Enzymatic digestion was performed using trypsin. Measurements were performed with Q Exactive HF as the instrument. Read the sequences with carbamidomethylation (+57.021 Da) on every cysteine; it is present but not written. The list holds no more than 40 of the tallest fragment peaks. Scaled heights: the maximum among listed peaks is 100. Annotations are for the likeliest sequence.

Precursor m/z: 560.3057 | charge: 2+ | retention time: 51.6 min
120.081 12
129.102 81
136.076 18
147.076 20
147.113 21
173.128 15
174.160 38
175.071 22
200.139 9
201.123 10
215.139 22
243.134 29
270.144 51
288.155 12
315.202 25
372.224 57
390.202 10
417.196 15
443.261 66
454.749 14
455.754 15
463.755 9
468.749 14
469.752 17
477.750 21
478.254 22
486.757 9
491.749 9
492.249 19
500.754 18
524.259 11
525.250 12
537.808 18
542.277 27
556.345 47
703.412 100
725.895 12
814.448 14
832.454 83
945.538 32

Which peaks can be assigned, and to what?
ion	m/z
imm F	120.081
y1-H2O	129.102
a2	147.076
y1	147.113
b2	175.071
y2-H2O	200.139
y2-NH3	201.123
LE-CO internal	215.139
LE internal	243.134
b3-H2O	270.144
b3	288.155
y3	315.202
y4	372.224
LEF internal	390.202
b4	417.196
y5	443.261
y6	556.345
y7	703.412
y8-H2O	814.448
y8	832.454
y9	945.538

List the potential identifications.
SSLEFIAGPAK
Match confidence: high

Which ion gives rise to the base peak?
The peak at m/z 703.412 comes from y7, that is, the last 7 residues (FIAGPAK), charge 1+.

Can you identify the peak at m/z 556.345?
The signal at m/z 556.345 is annotated y6: the last 6 residues (IAGPAK), charge 1+.